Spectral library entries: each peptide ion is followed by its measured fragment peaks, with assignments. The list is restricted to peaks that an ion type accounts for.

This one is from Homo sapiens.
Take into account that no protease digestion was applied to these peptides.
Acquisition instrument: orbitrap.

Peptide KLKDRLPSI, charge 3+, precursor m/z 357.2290
132.102 : 100 "y1";
219.134 : 21 "y2";
224.176 : 12 "b2-H2O";
242.186 : 12 "b2";
624.383 : 64 "b5-NH3";
641.410 : 32 "b5";
726.497 : 88 "a6";
737.464 : 36 "b6-NH3";
754.492 : 49 "b6";
810.483 : 62 "y7-H2O";
920.566 : 28 "b8-H2O";
938.578 : 32 "b8"
Match confidence: confident, 99%

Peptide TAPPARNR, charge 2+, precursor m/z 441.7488
112.087 : 2 "immonium R-NH3";
141.102 : 2 "internal AP-CO";
145.097 : 26 "a2";
169.097 : 2 "internal AP";
173.092 : 6 "b2";
175.119 : 5 "y1";
272.136 : 1 "y2-NH3";
289.162 : 2 "y2";
422.250 : 2 "internal PPAR";
439.241 : 1 "internal PARN";
499.274 : 3 "y4-NH3";
516.299 : 1 "y4";
536.294 : 3 "internal PPARN";
594.338 : 1 "b6";
596.326 : 43 "y5-NH3";
613.352 : 38 "y5";
693.379 : 59 "y6-NH3";
708.380 : 1 "b7";
710.406 : 100 "y6";
781.438 : 13 "y7";
882.490 : 40 "precursor"
Match confidence: confident, 99%

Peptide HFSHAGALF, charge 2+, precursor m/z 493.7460
110.071 : 33 "immonium H";
120.081 : 37 "immonium F";
129.066 : 2 "internal AG";
166.086 : 10 "y1";
200.103 : 2 "internal AGA";
225.099 : 4 "internal SH";
255.117 : 23 "b4^2+";
257.140 : 4 "a2";
285.135 : 5 "b2";
290.635 : 20 "b5^2+";
310.140 : 2 "b6-H2O^2+";
372.167 : 4 "b3";
481.232 : 27 "a4";
509.225 : 9 "b4";
552.269 : 4 "a5";
580.266 : 2 "b5";
637.284 : 100 "b6";
680.326 : 6 "a7";
708.320 : 27 "b7"
Match confidence: confident, 99%

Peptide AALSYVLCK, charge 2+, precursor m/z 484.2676
115.087 : 56 "a2";
129.102 : 53 "y1-H2O";
136.076 : 100 "immonium Y";
143.081 : 29 "b2";
147.113 : 20 "y1";
250.122 : 30 "y2";
346.176 : 20 "y3-NH3";
350.169 : 30 "internal SYV";
363.206 : 39 "y3";
364.187 : 9 "internal LSY";
462.274 : 19 "y4";
463.255 : 10 "internal LSYV";
625.337 : 24 "y5";
712.370 : 56 "y6"
Match confidence: confident, 99%

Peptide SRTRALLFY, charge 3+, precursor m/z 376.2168
120.081 : 72 "immonium F";
136.076 : 46 "immonium Y";
182.081 : 20 "y1";
227.114 : 3 "b2-NH3";
244.141 : 2 "b2";
251.148 : 7 "b4^2+";
329.149 : 1 "y2";
473.286 : 3 "b8^2+";
484.263 : 1 "b4-NH3";
555.298 : 10 "b5-NH3";
572.326 : 15 "b5";
657.415 : 37 "a6";
668.382 : 16 "b6-NH3";
685.410 : 40 "b6";
770.503 : 100 "a7";
798.495 : 31 "b7"
Match confidence: confident, 99%

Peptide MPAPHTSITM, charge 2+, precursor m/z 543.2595
110.071 : 44 "immonium H";
150.058 : 100 "y1";
201.106 : 22 "a2";
229.101 : 12 "b2";
233.096 : 12 "y2-H2O";
251.106 : 82 "y2";
300.137 : 16 "b3";
352.662 : 16 "b7-H2O^2+";
635.295 : 13 "b6";
704.319 : 36 "b7-H2O";
768.377 : 13 "y7-H2O";
786.384 : 17 "y7"
Match confidence: confident, 99%